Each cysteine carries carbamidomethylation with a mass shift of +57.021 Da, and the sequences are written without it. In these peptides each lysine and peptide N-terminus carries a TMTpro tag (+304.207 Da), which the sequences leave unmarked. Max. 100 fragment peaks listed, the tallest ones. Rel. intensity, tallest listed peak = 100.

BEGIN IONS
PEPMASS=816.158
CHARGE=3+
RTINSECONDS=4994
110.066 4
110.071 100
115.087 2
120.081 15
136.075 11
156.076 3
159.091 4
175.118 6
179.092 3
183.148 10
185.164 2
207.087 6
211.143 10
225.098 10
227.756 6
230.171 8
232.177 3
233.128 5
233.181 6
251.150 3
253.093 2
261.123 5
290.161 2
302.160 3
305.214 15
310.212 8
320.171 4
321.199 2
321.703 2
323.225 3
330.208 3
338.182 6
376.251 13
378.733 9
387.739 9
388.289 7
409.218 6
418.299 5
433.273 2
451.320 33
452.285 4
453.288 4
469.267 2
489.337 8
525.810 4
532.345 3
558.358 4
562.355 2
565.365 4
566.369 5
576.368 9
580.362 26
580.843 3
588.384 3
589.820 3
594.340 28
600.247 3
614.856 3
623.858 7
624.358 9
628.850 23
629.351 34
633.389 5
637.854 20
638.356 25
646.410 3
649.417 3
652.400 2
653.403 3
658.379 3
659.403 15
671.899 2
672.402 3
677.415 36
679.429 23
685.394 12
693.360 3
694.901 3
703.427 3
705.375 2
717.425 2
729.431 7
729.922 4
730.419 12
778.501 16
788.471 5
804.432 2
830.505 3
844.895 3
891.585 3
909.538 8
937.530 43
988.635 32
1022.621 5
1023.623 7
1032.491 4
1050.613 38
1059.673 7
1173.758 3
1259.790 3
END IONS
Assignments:
y1 +K: 451.320
y2 +E: 580.362
y3 +V: 679.429
y4 +V: 778.501
y5 +I: 891.585
y6 +P: 988.635
y7 +A: 1059.673
y9 +SL: 1259.790
b1 +A: 376.251
b2 +L: 489.337
b3 +S: 576.368
b4 +T: 677.415
b6 +PY: 937.530
b7 +I: 1050.613
b8++ +H: 594.340
b9++ +S: 637.854
b11++ +LA: 729.922
y2-H2O: 562.355
b3-H2O: 558.358
b4-H2O: 659.403
b9-H2O++: 628.850
b10-H2O++: 685.394
a4: 649.417
a6: 909.538
a7: 1022.621
internal PI-CO: 183.148
internal HS-H2O: 207.087
internal PI: 211.143
internal HS: 225.098
internal PY-CO: 233.128
internal IH: 251.150
internal PY: 261.123
internal PIV: 310.212
internal IHS-H2O: 320.171
internal IHS: 338.182
internal HSLA: 409.218
immonium H: 110.071
immonium Y: 136.075
tag ion: 305.214
b9-H2O++ isotope: 629.351
b9++ isotope: 638.356
Peptide call: ALSTPYIHSLAPIVVEK, 99%
Modified residues: only the fixed ones; Chemical formula: C102[13C]14H190N22[15N]4O30; Matched intensity: 73%; Bond coverage: 15 of 16; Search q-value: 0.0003; Species: Homo sapiens; Measured neutral mass: 2445.452 Da; Order not fixed by the main ion series: P5-Y6

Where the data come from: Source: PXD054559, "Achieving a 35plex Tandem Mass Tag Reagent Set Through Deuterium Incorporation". Sampled organism(s): Homo sapiens. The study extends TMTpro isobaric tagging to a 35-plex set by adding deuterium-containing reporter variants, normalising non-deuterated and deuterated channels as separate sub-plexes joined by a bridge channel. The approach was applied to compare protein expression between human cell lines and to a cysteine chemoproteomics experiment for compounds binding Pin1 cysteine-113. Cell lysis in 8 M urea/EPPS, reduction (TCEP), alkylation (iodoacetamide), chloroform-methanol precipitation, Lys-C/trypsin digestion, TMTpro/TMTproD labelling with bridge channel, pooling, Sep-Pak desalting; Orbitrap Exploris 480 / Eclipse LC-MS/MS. Recorded for this sample: material: cells. The peptides come from proteins digested with trypsin. Fragmentation mode: HCD.